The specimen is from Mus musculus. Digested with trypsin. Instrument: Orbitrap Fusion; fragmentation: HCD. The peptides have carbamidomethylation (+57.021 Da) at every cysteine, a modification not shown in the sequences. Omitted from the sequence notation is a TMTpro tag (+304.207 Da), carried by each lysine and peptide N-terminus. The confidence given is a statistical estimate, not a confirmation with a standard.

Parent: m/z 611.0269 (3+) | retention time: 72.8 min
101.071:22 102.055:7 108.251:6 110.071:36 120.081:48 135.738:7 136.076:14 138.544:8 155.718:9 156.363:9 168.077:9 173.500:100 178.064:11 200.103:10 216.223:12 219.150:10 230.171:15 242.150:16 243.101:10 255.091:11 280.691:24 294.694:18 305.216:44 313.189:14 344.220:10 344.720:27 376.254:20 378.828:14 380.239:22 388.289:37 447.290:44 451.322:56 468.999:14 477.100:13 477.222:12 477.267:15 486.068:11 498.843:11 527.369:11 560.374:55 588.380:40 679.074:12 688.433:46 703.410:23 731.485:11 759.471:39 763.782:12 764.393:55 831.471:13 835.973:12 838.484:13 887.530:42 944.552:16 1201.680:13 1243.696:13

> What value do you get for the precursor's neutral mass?
1830.059 Da, which is the difference m/z − 1.00728 multiplied by 3.

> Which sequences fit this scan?
AALQAQLQDHK
Match probability: 0.99

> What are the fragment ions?
451.322  y1
560.374  b3
688.433  b4
447.290  b2
305.216  tag ion
887.530  b6
588.380  y2
759.471  b5
110.071  immonium H
703.410  y3
101.071  immonium Q
376.254  b1
294.694  y2^2
944.552  y5
313.189  internal-ALQ
1243.696  b9
831.471  y4